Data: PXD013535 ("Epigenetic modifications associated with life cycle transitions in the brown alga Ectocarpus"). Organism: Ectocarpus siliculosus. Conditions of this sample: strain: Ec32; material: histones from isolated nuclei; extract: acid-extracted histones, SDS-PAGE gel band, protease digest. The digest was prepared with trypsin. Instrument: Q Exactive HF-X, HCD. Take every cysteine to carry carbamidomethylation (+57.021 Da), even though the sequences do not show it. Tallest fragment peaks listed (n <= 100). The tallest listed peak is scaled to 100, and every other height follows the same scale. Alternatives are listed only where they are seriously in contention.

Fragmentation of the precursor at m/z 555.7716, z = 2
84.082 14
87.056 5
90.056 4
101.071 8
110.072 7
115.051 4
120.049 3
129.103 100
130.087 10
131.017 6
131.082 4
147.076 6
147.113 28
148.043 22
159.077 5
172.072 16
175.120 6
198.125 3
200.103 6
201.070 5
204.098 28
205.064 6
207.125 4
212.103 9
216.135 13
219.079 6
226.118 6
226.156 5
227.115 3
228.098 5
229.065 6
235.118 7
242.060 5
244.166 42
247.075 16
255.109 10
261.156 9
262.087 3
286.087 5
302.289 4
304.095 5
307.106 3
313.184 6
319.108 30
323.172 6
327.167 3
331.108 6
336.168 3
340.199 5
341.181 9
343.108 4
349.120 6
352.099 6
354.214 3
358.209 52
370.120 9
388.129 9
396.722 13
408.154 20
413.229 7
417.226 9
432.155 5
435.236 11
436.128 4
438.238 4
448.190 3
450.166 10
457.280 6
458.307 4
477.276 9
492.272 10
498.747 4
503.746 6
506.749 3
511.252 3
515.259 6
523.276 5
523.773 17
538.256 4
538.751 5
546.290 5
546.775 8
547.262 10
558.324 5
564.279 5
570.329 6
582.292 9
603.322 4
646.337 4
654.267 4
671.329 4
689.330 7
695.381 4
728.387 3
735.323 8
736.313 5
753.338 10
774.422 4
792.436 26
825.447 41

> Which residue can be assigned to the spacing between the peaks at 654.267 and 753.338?
That is a gap of 99.071, so it matches valine (V) (residue mass 99.068).

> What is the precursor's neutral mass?
1109.529 Da, the result of (m/z minus 1.00728) times 2.

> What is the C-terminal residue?
K (lysine).

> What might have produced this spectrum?
NGM(+15.99)PHTVPNK - almost certain

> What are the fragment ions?
y1-H2O (129.10), y3 (358.21), b3 (319.11), y1 (147.11), y7 (792.44), precursor-CH4SO(2+) (523.77), b2 (172.07), Imm-K-NH3 (84.08), y7(2+) (396.72), internal PHTV (435.24), b3-CH4SO (255.11), b7 (753.34), y1-NH3 (130.09), precursor-NH3(2+) (547.26), y2 (261.16), y3-NH3 (341.18), b7-H2O (735.32), Imm-H (110.07), y4 (457.28), y5 (558.32), b7-NH3 (736.31), a1 (87.06), y3-H2O (340.20), y9(2+) (498.75), b6 (654.27), y7-H2O (774.42), y6 (695.38), internal PHT (336.17)

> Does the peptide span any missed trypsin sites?
Count: 0.